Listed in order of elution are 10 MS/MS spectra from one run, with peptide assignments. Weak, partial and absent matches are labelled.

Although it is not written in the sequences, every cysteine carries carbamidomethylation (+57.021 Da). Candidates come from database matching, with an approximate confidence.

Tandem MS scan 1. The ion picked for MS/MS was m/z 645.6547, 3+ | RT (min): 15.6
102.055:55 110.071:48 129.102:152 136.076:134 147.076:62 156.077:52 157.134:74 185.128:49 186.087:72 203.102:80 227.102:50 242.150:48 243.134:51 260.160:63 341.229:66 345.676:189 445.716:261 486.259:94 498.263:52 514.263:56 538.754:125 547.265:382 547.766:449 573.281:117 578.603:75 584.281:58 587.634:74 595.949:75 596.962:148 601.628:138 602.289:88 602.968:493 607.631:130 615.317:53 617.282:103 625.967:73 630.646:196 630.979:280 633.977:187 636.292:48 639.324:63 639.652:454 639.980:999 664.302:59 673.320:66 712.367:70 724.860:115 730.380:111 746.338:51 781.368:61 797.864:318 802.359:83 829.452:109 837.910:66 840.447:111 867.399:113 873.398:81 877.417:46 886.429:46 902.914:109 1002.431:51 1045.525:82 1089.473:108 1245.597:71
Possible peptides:
* LARGSGSTVSEAECRRAQ: 90%
Elemental formula: C75H131N29O29S | Calculated monoisotopic mass: 1933.9388 Da | Observed mass: 1933.942 Da | Peptide ends: one end was not made by the enzyme | Residues whose order the peaks leave open: L1-A2, G4-T8, S10-E11, A12-E13, C14-R15, R16-A17
Peak assignments:
* 147.076 = y1
* 345.676 = y5++
* 445.716 = y7++
* 797.864 = y15++
* 584.281 = y16+++
* 185.128 = b2
* 341.229 = b3
* 730.380 = b8
* 829.452 = b9
* 1045.525 = b11
* 1245.597 = b13
* 781.368 = b15++
* 673.320 = y5-NH3
* 802.359 = y6-NH3
* 873.398 = y7-NH3
* 1089.473 = y9-NH3
* 867.399 = y16-NH3++
* 902.914 = y17-NH3++
* 712.367 = b8-H2O
* 514.263 = b11-H2O++
* 886.429 = b17-NH3++
* 157.134 = a2
* 639.652 = parent-H2O+++
* 639.980 = parent-NH3+++
* 102.055 = imm E

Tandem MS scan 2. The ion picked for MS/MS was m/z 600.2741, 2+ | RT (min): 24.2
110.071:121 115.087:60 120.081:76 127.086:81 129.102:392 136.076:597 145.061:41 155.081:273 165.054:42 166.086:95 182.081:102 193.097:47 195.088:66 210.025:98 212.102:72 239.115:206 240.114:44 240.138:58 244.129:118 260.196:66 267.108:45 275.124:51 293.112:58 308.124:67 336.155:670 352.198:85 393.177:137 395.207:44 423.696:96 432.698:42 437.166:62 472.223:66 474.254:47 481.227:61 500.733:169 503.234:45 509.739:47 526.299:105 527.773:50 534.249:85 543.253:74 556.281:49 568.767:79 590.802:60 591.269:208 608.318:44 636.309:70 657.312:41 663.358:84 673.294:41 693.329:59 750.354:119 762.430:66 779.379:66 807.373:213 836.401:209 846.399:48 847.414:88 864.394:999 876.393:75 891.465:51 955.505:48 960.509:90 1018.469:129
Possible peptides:
* SSR[Dimethyl]GGYGGGGPGY: 80%
Observed mass: 1198.534 Da
Peak assignments:
* 182.081 = y1
* 336.155 = y3
* 393.177 = y4
* 636.309 = b6
* 693.329 = b7
* 750.354 = b8
* 807.373 = b9
* 864.394 = b10
* 432.698 = b10++
* 481.227 = b11++
* 1018.469 = b12
* 509.739 = b12++
* 423.696 = b10-H2O++
* 472.223 = b11-H2O++
* 500.733 = b12-H2O++
* 608.318 = a6
* 779.379 = a9
* 836.401 = a10
* 591.269 = parent-H2O++
* 127.086 = internal GP-CO
* 155.081 = internal GP
* 212.102 = internal GGP
* 136.076 = imm Y

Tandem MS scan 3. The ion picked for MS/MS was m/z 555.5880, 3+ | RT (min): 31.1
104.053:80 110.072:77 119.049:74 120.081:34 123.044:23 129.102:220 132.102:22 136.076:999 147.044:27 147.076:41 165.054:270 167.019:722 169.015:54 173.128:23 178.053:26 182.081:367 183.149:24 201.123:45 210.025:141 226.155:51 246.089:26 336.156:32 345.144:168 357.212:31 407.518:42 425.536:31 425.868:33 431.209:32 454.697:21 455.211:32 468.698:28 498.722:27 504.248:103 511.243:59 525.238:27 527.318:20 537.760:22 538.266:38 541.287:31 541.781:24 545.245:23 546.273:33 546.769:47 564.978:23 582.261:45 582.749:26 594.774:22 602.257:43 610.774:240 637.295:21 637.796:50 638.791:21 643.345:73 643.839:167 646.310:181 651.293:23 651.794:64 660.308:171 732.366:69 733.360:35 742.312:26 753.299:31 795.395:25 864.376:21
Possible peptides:
* MNKCHAGHLNGVYY at M+1: 98%
Elemental formula: C72H106N22O20S2 | Calculated monoisotopic mass: 1662.7395 Da | Observed mass: 1663.742 Da (M+1 peak) | Residues whose order the peaks leave open: M1-N2, K3-A6, G7-H8
Peak assignments:
* 182.081 = y1
* 345.144 = y2
* 246.089 = b2
* 742.312 = b6
* 468.698 = b8++
* 525.238 = b9++
* 582.261 = b10++
* 610.774 = b11++
* 660.308 = b12++
* 602.257 = b11-NH3++
* 651.794 = b12-NH3++
* 104.053 = imm M
* 110.072 = imm H
* 136.076 = imm Y

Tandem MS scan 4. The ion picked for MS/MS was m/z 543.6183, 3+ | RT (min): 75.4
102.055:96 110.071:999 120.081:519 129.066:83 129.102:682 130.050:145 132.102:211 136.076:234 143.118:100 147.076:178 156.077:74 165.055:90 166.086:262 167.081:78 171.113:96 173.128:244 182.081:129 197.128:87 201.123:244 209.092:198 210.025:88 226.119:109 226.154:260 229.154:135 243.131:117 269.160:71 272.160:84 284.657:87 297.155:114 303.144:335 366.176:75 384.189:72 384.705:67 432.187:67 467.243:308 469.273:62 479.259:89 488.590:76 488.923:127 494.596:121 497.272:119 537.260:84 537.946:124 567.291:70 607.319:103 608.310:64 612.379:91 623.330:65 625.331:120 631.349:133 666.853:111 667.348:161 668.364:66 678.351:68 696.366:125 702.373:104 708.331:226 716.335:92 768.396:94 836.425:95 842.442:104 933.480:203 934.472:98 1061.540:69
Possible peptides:
* KN[Ammonia-loss]ASLAGAPKYIEHF: 75%
Observed mass: 1627.833 Da
Peak assignments:
* 166.086 = y1
* 303.144 = y2
* 432.187 = y3
* 708.331 = y5
* 836.425 = y6
* 933.480 = y7
* 467.243 = y7++
* 1061.540 = y9
* 623.330 = y11++
* 666.853 = y12++
* 702.373 = y13++
* 226.119 = b2
* 297.155 = b3
* 384.189 = b4
* 497.272 = b5
* 284.657 = b6++
* 625.331 = b7
* 696.366 = b8
* 209.092 = b2-NH3
* 366.176 = b4-H2O
* 479.259 = b5-H2O
* 607.319 = b7-H2O
* 608.310 = b7-NH3
* 678.351 = b8-H2O
* 269.160 = a3
* 469.273 = a5
* 537.946 = parent-NH3+++
* 129.066 = internal AG
* 173.128 = internal SL-CO
* 201.123 = internal SL
* 226.154 = internal PK
* 243.131 = internal IE
* 272.160 = internal ASL
* 102.055 = imm E
* 110.071 = imm H
* 120.081 = imm F
* 136.076 = imm Y
* 667.348 = y12++ isotope

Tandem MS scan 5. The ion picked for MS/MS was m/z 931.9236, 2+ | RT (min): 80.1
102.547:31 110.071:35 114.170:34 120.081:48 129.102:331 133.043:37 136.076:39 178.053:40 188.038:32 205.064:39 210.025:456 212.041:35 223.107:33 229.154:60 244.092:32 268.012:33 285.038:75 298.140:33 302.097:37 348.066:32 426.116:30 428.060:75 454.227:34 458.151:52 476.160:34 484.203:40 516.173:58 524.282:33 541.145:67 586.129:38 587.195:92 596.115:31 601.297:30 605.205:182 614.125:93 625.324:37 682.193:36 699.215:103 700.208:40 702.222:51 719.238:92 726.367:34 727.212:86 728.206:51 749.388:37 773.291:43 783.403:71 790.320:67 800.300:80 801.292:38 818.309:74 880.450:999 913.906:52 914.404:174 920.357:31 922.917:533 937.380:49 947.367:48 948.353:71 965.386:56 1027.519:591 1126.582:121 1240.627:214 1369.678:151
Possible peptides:
* GM[Oxidation]CKENVFPGTTTRTF at M+1: 90%
Elemental formula: C79H124N22O26S2 | Calculated monoisotopic mass: 1860.8499 Da | Observed mass: 1861.833 Da (M+1 peak) | Residues whose order the peaks leave open: G1-M2, G10-T11, T13-F16
Peak assignments:
* 524.282 = y4
* 625.324 = y5
* 783.403 = y7
* 880.450 = y8
* 1027.519 = y9
* 1126.582 = y10
* 1240.627 = y11
* 1369.678 = y12
* 749.388 = y13++
* 205.064 = b2
* 476.160 = b4-NH3
* 605.205 = b5-NH3
* 818.309 = b7-NH3
* 965.386 = b8-NH3
* 922.917 = parent-NH3++
* 244.092 = internal EN
* 120.081 = imm F
* 133.043 = imm C(cam)

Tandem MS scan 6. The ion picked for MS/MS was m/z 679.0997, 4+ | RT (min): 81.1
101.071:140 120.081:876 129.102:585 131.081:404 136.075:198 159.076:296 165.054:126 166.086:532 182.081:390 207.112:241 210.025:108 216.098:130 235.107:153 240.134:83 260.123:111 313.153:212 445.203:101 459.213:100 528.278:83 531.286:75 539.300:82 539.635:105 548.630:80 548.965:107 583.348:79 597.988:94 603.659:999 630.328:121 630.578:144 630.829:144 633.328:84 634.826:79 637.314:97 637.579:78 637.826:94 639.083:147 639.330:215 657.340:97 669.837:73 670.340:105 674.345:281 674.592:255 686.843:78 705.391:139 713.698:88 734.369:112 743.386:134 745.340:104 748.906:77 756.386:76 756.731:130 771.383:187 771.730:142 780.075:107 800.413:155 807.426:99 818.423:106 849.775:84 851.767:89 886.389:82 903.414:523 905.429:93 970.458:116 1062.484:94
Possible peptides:
* SATNAKTNDVRDVIKQAQNEKSFF at M+2: 99%
Elemental formula: C116H187N35O40 | Calculated monoisotopic mass: 2710.3675 Da | Observed mass: 2712.370 Da (M+2 peak) | Residues whose order the peaks leave open: S1-A2, N8-D9, V10-D12, A17-E20, K21-S22
Peak assignments:
* 166.086 = y1
* 313.153 = y2
* 528.278 = y4
* 970.458 = y8
* 603.659 = y15+++
* 713.698 = y18+++
* 780.075 = y20+++
* 851.767 = y22+++
* 639.083 = y22++++
* 159.076 = b2
* 260.123 = b3
* 445.203 = b5
* 674.345 = b7
* 903.414 = b9
* 637.314 = b12++
* 686.843 = b13++
* 743.386 = b14++
* 807.426 = b15++
* 800.413 = b22+++
* 886.389 = b9-NH3
* 131.081 = a2
* 207.112 = internal SF-CO
* 216.098 = internal TN
* 235.107 = internal SF
* 101.071 = imm Q
* 120.081 = imm F
* 639.330 = y22++++ isotope

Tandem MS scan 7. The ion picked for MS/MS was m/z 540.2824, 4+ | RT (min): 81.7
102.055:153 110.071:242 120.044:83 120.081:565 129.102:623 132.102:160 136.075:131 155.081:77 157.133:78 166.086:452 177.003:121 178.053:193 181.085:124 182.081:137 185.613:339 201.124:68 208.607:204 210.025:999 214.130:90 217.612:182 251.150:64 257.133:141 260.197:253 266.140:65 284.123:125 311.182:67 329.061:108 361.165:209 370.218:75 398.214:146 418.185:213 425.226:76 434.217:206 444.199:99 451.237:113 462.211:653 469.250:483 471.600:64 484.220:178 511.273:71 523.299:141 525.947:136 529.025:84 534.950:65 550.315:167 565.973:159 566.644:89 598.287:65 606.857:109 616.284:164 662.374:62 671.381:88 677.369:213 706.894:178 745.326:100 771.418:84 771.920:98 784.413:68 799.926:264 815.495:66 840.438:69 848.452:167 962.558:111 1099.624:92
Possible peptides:
* RGM[Oxidation]TPGEAEIHFLENAKKL at M+1: 99%
Elemental formula: C94H153N27O29S | Calculated monoisotopic mass: 2156.1048 Da | Observed mass: 2157.100 Da (M+1 peak) | Residues whose order the peaks leave open: R1-G2, L13-K17
Peak assignments:
* 132.102 = y1
* 260.197 = y2
* 815.495 = y7
* 962.558 = y8
* 1099.624 = y9
* 550.315 = y9++
* 606.857 = y10++
* 671.381 = y11++
* 706.894 = y12++
* 471.600 = y12+++
* 771.418 = y13++
* 799.926 = y14++
* 848.452 = y15++
* 565.973 = y15+++
* 214.130 = b2
* 361.165 = b3
* 181.085 = b3++
* 462.211 = b4
* 616.284 = b6
* 745.326 = b7
* 598.287 = b11++
* 662.374 = y11-H2O++
* 398.214 = b4-CH4SO
* 444.199 = b4-H2O
* 434.217 = a4
* 284.123 = internal PGE
* 102.055 = imm E
* 110.071 = imm H
* 120.081 = imm F
* 771.920 = y13++ isotope

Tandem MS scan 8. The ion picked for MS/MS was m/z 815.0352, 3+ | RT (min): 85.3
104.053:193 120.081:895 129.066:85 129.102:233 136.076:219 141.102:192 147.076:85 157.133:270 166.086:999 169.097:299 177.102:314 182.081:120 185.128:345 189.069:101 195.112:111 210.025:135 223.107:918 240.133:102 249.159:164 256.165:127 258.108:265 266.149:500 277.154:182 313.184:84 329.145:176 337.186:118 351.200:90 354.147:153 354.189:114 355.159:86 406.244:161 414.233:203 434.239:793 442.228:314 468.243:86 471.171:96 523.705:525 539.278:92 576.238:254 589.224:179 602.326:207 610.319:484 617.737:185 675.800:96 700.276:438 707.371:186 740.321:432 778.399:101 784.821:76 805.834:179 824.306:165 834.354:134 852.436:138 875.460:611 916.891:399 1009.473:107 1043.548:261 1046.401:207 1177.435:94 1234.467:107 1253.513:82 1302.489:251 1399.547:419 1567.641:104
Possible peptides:
* ALAGEPAPPAPAPPEDHPDEEMGF at M+1: 99%
Elemental formula: C108H156N26O37S | Calculated monoisotopic mass: 2441.0845 Da | Observed mass: 2442.084 Da (M+1 peak) | Residues whose order the peaks leave open: A1-L2, P9-A10, P11-A12, P14-H17, P18-E21
Peak assignments:
* 166.086 = y1
* 223.107 = y2
* 354.147 = y3
* 824.306 = y7
* 1302.489 = y11
* 1399.547 = y12
* 700.276 = y12++
* 1567.641 = y14
* 916.891 = y17++
* 185.128 = b2
* 256.165 = b3
* 313.184 = b4
* 442.228 = b5
* 539.278 = b6
* 610.319 = b7
* 707.371 = b8
* 875.460 = b10
* 1043.548 = b12
* 157.133 = a2
* 414.233 = a5
* 129.066 = internal AG
* 141.102 = internal PA-CO
* 169.097 = internal PA
* 189.069 = internal MG
* 195.112 = internal PP
* 240.133 = internal APA
* 258.108 = internal AGE
* 266.149 = internal PAP
* 337.186 = internal APPA
* 355.159 = internal AGEP
* 434.239 = internal PAPPA
* 471.171 = internal PDEE
* 576.238 = internal PPEDH
* 104.053 = imm M
* 120.081 = imm F

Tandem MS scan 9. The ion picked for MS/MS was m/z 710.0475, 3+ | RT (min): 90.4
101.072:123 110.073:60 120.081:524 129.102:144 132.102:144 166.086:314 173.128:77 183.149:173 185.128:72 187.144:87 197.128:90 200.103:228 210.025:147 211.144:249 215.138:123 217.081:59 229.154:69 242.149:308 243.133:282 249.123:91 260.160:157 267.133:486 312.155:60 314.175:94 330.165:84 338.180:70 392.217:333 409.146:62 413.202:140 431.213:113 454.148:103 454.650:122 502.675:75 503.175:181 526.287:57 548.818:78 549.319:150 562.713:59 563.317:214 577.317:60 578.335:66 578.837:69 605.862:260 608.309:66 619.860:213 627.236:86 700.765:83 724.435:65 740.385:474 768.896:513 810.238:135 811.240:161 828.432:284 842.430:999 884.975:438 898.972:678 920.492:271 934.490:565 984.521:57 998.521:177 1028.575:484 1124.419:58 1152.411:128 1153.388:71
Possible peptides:
* SIVRQNREIGPNDGFLAQL at M+1: 90%
Elemental formula: C92H151N29O29 | Calculated monoisotopic mass: 2126.1232 Da | Observed mass: 2127.121 Da (M+1 peak) | Residues whose order the peaks leave open: S1-I9, G10-D13
Peak assignments:
* 132.102 = y1
* 260.160 = y2
* 548.818 = b9++
* 740.385 = b13++
* 768.896 = b14++
* 842.430 = b15++
* 898.972 = b16++
* 934.490 = b17++
* 998.521 = b18++
* 242.149 = y2-H2O
* 243.133 = y2-NH3
* 173.128 = a2
* 120.081 = imm F
* 549.319 = b9++ isotope

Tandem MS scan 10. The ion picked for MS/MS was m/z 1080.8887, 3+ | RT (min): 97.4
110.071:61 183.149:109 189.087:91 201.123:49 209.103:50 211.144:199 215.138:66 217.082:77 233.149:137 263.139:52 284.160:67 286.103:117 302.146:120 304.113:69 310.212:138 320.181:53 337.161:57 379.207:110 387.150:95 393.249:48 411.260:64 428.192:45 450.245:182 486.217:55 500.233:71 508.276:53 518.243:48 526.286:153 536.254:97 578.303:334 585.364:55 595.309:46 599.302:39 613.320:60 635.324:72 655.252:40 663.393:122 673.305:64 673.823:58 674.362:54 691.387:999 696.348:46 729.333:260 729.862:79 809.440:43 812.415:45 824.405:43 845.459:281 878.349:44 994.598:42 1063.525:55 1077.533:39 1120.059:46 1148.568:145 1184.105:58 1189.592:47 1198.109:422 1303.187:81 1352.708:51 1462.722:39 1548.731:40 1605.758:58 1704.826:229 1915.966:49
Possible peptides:
* IQHAQIPPEDSEIITNMAHLGVPIVTDSTL at M+1: 90%
Elemental formula: C142H231N37O47S | Calculated monoisotopic mass: 3238.6544 Da | Observed mass: 3239.644 Da (M+1 peak) | Residues whose order the peaks leave open: I1-H3, P7-I13, I14-H19, P23-I24, T26-D27, T29-L30
Peak assignments:
* 233.149 = y2
* 320.181 = y3
* 536.254 = y5
* 635.324 = y6
* 845.459 = y8
* 379.207 = b3
* 450.245 = b4
* 578.303 = b5
* 691.387 = b6
* 729.862 = b13++
* 1063.525 = b19++
* 1120.059 = b20++
* 1148.568 = b21++
* 1198.109 = b22++
* 1352.708 = b25++
* 215.138 = y2-H2O
* 518.243 = y5-H2O
* 674.362 = b6-NH3
* 1189.592 = b22-NH3++
* 663.393 = a6
* 183.149 = internal IP-CO
* 189.087 = internal ST
* 201.123 = internal VT
* 209.103 = internal HA
* 211.144 = internal IP
* 217.082 = internal SE
* 286.103 = internal TDS-H2O
* 304.113 = internal TDS
* 310.212 = internal VPI
* 337.161 = internal QHA
* 411.260 = internal PIVT
* 526.286 = internal PIVTD
* 613.320 = internal PIVTDS
* 655.252 = internal PPEDSE
* 110.071 = imm H

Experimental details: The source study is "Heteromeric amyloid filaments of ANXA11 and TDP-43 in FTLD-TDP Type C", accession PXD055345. The sample was sourced from Homo sapiens. Conditions of this sample: material: prefrontal cortex, sarkosyl-insoluble filament extract; clinical group: FTLD-TDP type C; extract: sarkosyl-insoluble, chymotrypsin digest; fraction: 1. The proteins had been digested by chymotrypsin. The spectra come from Q Exactive Plus, and fragmentation was by HCD.